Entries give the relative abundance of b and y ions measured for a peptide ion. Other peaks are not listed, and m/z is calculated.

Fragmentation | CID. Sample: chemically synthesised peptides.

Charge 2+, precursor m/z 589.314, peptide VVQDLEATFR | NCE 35
175.119 10 y1+
322.187 36 y2+
327.203 3 b3+
423.235 97 y3+
426.217 36 y7++
442.230 2 b4+
490.246 3 y8++
494.272 100 y4+
539.780 3 y9++
555.314 3 b5+
623.315 5 y5+
684.356 12 b6+
736.399 3 y6+
755.393 16 b7+
851.426 19 y7+
856.441 5 b8+
1003.509 5 b9+

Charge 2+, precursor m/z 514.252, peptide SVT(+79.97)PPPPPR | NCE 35
175.119 7 y1+
187.108 8 b2+
272.172 3 y2+
282.169 3 y5++
330.695 27 y6++
368.122 51 b3+
369.224 16 y3+
421.202 38 y7++
465.174 100 b4+
466.277 35 y4+
470.736 5 y8++
562.227 1 b5+
563.330 11 y5+
659.280 3 b6+
660.383 59 y6+
841.397 11 y7+
853.386 4 b8+

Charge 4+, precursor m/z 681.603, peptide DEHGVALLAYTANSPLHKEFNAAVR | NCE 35
345.224 2 y3+
382.136 2 b3+
395.556 2 y10+++
416.262 2 y4+
418.219 6 b8++
427.907 2 y11+++
439.157 2 b4+
453.738 12 b9++
456.918 1 y12+++
467.759 4 y8++
494.932 4 y13+++
518.611 4 y14+++
530.305 6 y5+
535.269 7 b10++
536.288 8 y9++
538.226 3 b5+
552.294 15 y15+++
585.793 12 b11++
592.830 2 y10++
597.300 1 b17+++
606.648 33 y16+++
609.263 7 b6+
621.312 26 b12++
630.327 18 y17+++
639.999 1 b18+++
641.357 27 y11++
668.022 9 y18+++
705.716 2 y19+++
721.849 3 b14++
722.347 27 b7+
729.395 5 y20+++
732.036 1 b20+++
741.894 72 y13++
762.418 1 y21+++
770.050 8 b21+++
770.376 2 b15++
777.413 82 y14++
781.425 11 y22+++
793.729 7 b22+++
806.416 7 y7+
817.408 2 b23+++
826.918 4 b16++
827.937 100 y15++
835.431 20 b8+
850.431 2 b24+++
895.447 2 b17++
906.468 38 b9+
909.468 59 y16++
934.510 3 y8+
944.987 29 y17++
1001.529 4 y18++
1058.071 1 y19++
1069.531 7 b10+
1071.569 3 y9+

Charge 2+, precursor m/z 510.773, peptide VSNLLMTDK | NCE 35
187.108 20 b2+
262.140 6 y2+
301.151 17 b3+
363.187 35 y3+
414.235 38 b4+
417.723 9 y7++
461.239 5 y8++
494.228 70 y4+
527.319 19 b5+
607.312 100 y5+
658.359 14 b6+
720.396 31 y6+
759.407 3 b7+
834.439 99 y7+
874.434 6 b8+
921.471 32 y8+

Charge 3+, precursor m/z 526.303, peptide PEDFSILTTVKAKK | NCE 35
227.103 7 b2+
337.732 2 y6++
342.130 10 b3+
346.245 3 y3+
388.255 5 y7++
444.797 5 y8++
474.340 7 y4+
489.198 4 b4+
501.340 6 y9++
544.856 5 y10++
573.408 6 y5+
576.230 6 b5+
616.332 3 b11++
618.390 8 y11++
651.851 4 b12++
674.456 10 y6+
675.903 40 y12++
689.314 16 b6+
715.898 100 b13++
740.424 31 y13++
775.504 15 y7+
802.398 4 b7+
888.588 3 y8+
903.446 1 b8+
1302.694 1 b12+

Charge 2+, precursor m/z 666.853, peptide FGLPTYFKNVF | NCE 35
205.097 3 b2+
265.155 2 y2+
318.181 10 b3+
415.234 1 b4+
477.758 1 b8++
507.293 7 y4+
508.266 42 y8++
516.282 2 b5+
534.779 9 b9++
564.808 13 y9++
584.313 100 b10++
593.319 6 y10++
654.361 10 y5+
679.345 7 b6+
817.424 6 y6+
826.413 7 b7+
918.472 6 y7+
954.508 5 b8+
1015.525 55 y8+
1068.551 6 b9+
1167.620 10 b10+

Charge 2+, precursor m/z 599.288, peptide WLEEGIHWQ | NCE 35
300.171 32 b2+
333.156 8 y2+
429.213 14 b3+
449.706 3 y7++
470.215 39 y3+
506.248 2 y8++
526.253 4 b8++
558.256 10 b4+
583.299 9 y4+
615.277 2 b5+
640.320 26 y5+
728.361 14 b6+
769.363 29 y6+
865.420 8 b7+
898.405 100 y7+
1011.489 9 y8+
1051.500 7 b8+

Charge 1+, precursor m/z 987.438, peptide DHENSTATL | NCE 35
382.136 10 b3+
496.179 22 b4+
583.211 18 b5+
606.309 3 y6+
684.258 21 b6+
735.352 8 y7+
755.295 97 b7+
856.343 100 b8+
872.411 17 y8+

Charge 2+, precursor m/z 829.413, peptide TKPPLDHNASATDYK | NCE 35
310.176 4 y2+
652.366 4 b6+
674.828 1 b13++
714.841 100 y13++
756.360 3 b14++
789.425 1 b7+
1006.459 7 y9+
1121.486 1 y10+
1331.623 2 y12+
1348.649 6 b13+
1428.675 3 y13+

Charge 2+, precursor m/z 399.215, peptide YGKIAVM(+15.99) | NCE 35
166.053 63 y1+
221.092 14 b2+
265.122 37 y2+
316.692 2 b6++
336.159 10 y3+
349.187 13 b3+
449.243 10 y4+
462.271 11 b4+
533.308 33 b5+
577.338 30 y5+
632.377 100 b6+
634.359 55 y6+

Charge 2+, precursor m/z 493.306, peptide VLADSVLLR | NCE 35
175.119 2 y1+
213.160 25 b2+
284.197 5 b3+
288.203 6 y2+
399.224 5 b4+
401.287 10 y3+
443.771 5 y8++
486.256 2 b5+
500.355 4 y4+
585.324 4 b6+
587.388 8 y5+
698.408 4 b7+
702.414 16 y6+
773.452 100 y7+
811.492 3 b8+
886.536 4 y8+

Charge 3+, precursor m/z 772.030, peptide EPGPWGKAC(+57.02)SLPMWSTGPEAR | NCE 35
246.156 3 y2+
412.208 1 b8++
452.220 3 y8++
472.251 23 y4+
517.740 4 y9++
529.273 32 y5+
566.266 100 y10++
567.256 10 b5+
592.282 14 b11++
622.808 8 y11++
624.278 3 b6+
630.321 23 y6+
640.808 2 b12++
706.328 11 b13++
717.353 43 y7+
746.340 2 y13++
752.373 3 b7+
799.368 11 b14++
842.884 7 b15++
845.906 2 y15++
874.416 6 y16++
893.408 9 b16++
903.432 38 y8+
921.919 3 b17++
983.440 2 b9+
1015.982 1 y18++
1034.472 25 y9+
1044.493 4 y19++
1070.472 3 b10+
1093.020 1 y20++
1131.525 64 y10+
1183.556 18 b11+

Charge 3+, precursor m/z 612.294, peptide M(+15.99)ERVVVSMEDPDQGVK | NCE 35
246.181 1 y2+
303.203 5 y3+
316.165 1 b5++
322.174 15 y6++
365.699 5 b6++
379.688 9 y7++
409.215 8 b7++
431.261 2 y4+
433.186 1 b3+
444.209 6 y8++
474.736 25 b8++
509.729 12 y9++
532.255 3 b4+
539.257 75 b9++
546.288 4 y5+
553.245 19 y10++
596.770 43 b10++
602.779 22 y11++
631.323 13 b5+
643.341 52 y6+
645.297 3 b11++
702.810 2 b12++
730.392 25 b6+
758.368 53 y7+
766.840 10 b13++
779.898 1 y14++
795.350 4 b14++
817.424 14 b7+
844.885 100 b15++
887.411 36 y8+
948.464 6 b8+
1018.451 5 y9+
1077.507 4 b9+
1105.483 4 y10+
1192.534 4 b10+

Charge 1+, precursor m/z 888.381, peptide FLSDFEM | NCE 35
261.160 3 b2+
279.101 2 y2+
348.192 2 b3+
426.169 6 y3+
463.219 16 b4+
541.196 3 y4+
610.287 52 b5+
628.228 17 y5+
739.330 100 b6+
741.312 2 y6+